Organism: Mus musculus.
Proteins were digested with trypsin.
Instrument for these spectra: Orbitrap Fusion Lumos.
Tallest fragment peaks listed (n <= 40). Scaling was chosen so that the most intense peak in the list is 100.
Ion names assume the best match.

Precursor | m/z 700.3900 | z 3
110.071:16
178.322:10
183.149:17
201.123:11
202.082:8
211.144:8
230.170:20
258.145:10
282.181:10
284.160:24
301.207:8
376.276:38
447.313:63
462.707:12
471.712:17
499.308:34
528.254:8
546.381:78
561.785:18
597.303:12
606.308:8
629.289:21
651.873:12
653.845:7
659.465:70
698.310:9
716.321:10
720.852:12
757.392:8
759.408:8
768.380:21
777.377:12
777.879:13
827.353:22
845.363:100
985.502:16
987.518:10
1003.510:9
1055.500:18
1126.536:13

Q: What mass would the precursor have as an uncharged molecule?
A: Computed: 2098.148 Da. Method: (m/z − 1.00728) × 3.

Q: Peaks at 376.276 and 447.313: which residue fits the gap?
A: The spacing of 71.037 matches alanine (A), whose residue mass is 71.037.

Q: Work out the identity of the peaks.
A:
m/z 376.276: y1
m/z 447.313: y2
m/z 546.381: y3
m/z 659.465: y4
m/z 629.289: b3
m/z 716.321: b4
m/z 845.363: b5
m/z 1055.500: b7
m/z 1126.536: b8
m/z 698.310: b4-H2O
m/z 827.353: b5-H2O
m/z 183.149: internal PL-CO
m/z 202.082: internal SN
m/z 211.144: internal PL
m/z 282.181: internal PLA
m/z 230.170: intact tag

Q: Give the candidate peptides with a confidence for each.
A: (tmt)-Y(ph)GVSEPLASNIIVAK(tmt) [almost certain]

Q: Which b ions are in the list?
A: b3, b4, b5, b7 and b8.

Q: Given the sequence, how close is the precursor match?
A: Compared with the calculated m/z (700.3900), the error amounts to 0.0 ppm.

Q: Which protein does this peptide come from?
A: Titin (Ttn, A2ASS6), residues 29526 to 29540.